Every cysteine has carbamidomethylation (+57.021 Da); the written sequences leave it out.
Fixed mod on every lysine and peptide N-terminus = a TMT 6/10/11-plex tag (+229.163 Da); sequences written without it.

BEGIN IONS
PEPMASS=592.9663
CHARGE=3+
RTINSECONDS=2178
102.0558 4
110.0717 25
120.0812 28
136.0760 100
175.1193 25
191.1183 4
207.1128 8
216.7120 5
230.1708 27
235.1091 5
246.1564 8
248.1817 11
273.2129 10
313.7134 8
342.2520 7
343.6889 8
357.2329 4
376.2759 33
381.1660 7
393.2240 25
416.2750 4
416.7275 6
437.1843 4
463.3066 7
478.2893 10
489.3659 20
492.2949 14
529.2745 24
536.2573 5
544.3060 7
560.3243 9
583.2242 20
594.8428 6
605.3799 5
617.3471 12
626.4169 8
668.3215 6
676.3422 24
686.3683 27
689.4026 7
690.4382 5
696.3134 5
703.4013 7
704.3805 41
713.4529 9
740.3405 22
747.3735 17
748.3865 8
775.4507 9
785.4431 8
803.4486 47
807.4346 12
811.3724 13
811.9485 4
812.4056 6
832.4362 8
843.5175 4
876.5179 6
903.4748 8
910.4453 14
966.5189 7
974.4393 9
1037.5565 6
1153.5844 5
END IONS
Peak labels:
- 175.1193: y1
- 437.1843: y3
- 536.2573: y4
- 740.3405: y6
- 811.3724: y7
- 974.4393: y8
- 416.2750: b2
- 560.3243: b4
- 617.3471: b5
- 704.3805: b6
- 803.4486: b7
- 966.5189: b8
- 1037.5565: b9
- 529.2745: y5-CH4SO
- 676.3422: y6-CH4SO
- 910.4453: y8-CH4SO
- 686.3683: b6-H2O
- 785.4431: b7-H2O
- 775.4507: a7
- 207.1128: internal YA-CO
- 235.1091: internal YA
- 120.0812: imm(F)
- 136.0760: imm(Y)
- 230.1708: tag ion
Best match: SVGSGSVYAFGVM[+15.9949]DR, probability 0.99
PTMs: oxidation on M13; Chemical formula: C74[13C]4H122N19[15N]O25S; Monoisotopic mass: 1775.8715 Da; Mass error: +3.1 ppm; Intensity explained: 56%; Bond coverage: 10 of 14; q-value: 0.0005; From protein: Proteasome subunit beta type-5 (Psmb5, P28075); Position in protein: 186-200; Protein's organism: Rattus norvegicus; Neutral mass: 1775.877 Da

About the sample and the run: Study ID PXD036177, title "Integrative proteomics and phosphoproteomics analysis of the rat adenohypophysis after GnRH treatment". Sample species: Rattus norvegicus. Sample conditions: material: adenohypophysis; multiplexed conditions: negative control and GnRH (gonadorelin) treated. Proteins were cut into peptides with trypsin. Spectra from Q Exactive HF, fragmentation method HCD.